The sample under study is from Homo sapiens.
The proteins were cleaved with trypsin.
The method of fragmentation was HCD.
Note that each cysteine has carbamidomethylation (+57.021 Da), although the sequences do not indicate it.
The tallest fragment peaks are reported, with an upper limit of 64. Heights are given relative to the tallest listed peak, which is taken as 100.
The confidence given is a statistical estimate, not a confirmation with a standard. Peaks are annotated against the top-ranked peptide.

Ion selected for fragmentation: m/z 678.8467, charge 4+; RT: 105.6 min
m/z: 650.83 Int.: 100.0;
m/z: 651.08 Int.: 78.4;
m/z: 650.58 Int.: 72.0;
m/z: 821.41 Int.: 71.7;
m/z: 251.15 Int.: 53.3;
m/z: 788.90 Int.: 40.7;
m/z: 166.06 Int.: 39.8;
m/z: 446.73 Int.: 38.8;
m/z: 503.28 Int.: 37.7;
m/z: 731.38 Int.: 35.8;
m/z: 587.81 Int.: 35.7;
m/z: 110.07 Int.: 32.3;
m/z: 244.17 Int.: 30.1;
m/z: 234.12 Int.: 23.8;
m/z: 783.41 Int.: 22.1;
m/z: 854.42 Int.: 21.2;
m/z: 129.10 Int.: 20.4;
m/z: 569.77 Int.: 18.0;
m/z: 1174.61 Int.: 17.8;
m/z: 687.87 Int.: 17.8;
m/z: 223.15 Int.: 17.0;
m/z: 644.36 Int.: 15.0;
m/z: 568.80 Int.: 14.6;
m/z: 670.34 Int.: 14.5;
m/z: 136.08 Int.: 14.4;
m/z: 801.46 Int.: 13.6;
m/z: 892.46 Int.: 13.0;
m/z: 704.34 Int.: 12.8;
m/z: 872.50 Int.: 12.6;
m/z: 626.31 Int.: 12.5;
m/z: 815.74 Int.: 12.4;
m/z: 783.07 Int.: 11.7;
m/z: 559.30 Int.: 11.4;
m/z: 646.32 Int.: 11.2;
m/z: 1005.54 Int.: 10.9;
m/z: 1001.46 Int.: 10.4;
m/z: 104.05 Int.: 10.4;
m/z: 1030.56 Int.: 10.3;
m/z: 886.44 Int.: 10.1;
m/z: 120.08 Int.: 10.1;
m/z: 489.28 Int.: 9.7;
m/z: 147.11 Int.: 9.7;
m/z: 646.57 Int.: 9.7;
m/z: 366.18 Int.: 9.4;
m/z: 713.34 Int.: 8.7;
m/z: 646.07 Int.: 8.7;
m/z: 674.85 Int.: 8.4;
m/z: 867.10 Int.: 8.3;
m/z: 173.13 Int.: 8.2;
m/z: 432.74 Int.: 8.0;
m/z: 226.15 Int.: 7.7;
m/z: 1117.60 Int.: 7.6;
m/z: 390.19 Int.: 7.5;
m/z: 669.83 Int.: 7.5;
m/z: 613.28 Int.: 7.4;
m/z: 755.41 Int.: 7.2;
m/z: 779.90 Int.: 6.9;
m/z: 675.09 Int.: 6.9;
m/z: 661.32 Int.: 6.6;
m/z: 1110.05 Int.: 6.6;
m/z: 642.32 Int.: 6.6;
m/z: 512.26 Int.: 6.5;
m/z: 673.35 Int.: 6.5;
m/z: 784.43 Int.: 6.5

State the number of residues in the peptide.
Its length is 25 residues.

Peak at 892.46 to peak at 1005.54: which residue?
A residue mass of 113.08, that of leucine or isoleucine (L/I), matches the observed gap of 113.08.

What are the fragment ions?
y1 +K (147.11), y2 +P (244.17), y7 (801.46), y8 +A (872.50), y10 +GT (1030.56), y11 +S (1117.60), y11++ (559.30), y12 +G (1174.61), y12++ (587.81), y13++ +L (644.36), y14++ +S (687.87), y15++ +S (731.38), y16++ +N[+0.9840] (788.90), y17++ +M (854.42), y22+++ (783.07), y23+++ +D (821.41), y24+++ +H (867.10), y24++++ (650.58), b2 +IH (251.15), b3 +D (366.18), b7 (892.46), b7++ (446.73), b8 +L (1005.54), b8++ (503.28), b9++ +M (568.80), b10++ +N[+0.9840] (626.31), b11++ +S (669.83), b12++ +S (713.34), y1-H2O (129.10), y2-H2O (226.15), y7-NH3 (784.43), y16-H2O++ (779.90), b12-H2O++ (704.34), a2 (223.15), Imm-M (104.05), Imm-H (110.07), y24++++ M+1 (650.83), y24++++ M+2 (651.08), y22+++ M+1 (783.41)

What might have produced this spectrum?
* IHDLREQLMN[+0.9840]SSLGSGTASLRSNPK [firm]